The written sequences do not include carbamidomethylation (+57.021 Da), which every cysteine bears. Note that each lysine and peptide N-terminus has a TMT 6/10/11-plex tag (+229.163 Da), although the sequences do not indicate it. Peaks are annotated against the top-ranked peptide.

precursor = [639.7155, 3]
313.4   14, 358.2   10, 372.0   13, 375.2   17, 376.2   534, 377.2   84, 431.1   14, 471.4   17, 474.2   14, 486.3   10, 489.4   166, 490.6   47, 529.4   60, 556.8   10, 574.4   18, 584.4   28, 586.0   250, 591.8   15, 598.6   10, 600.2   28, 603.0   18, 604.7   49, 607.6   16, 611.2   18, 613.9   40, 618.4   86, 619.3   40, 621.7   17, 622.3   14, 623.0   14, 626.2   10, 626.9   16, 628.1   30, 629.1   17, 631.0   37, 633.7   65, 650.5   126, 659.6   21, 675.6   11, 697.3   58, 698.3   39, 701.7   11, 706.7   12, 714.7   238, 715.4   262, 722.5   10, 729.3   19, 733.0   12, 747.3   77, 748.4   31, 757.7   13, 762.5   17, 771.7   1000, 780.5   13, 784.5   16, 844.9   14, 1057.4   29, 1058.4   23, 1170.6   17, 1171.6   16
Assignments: y1+ +K at 376.2, y2+ +L at 489.4, y3+ +E at 618.4, y4+ +E at 747.3, b4+ at 584.4, b5+ +L at 697.3, b9+ at 1057.4, b9++ at 529.4, b10++ +L at 586.0, b11++ +E at 650.5, b13++ +EL at 771.7, y3-H2O+ at 600.2, b12++ or y11-H2O++ at 714.7, p-H2O+++ at 633.7, y1+ isotope at 377.2, y3+ isotope at 619.3, y4+ isotope at 748.4, b9+ isotope at 1058.4
Peptide call: GALLLSSGELEELK
Confidence in the match: 0.99
Close rivals: n/a
Modifications: only the fixed ones | Calculated monoisotopic mass: 1916.1236 Da | Precursor mass error: +0.6 ppm | Bonds covered: 7 of 13 | Protein match: Golgb1 protein (Golgb1, B2RWW2) | Position in protein: 493-506 | Protein's organism: Mus musculus | Measured neutral mass: 1916.125 Da | Residues whose order the peaks leave open: G1-L4, S6-E9

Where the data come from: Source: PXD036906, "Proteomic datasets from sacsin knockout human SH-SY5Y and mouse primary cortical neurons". Organism of origin: Mus musculus. Protease: trypsin. These are CID spectra. MS2 resolution: low (0.5 m/z tolerance).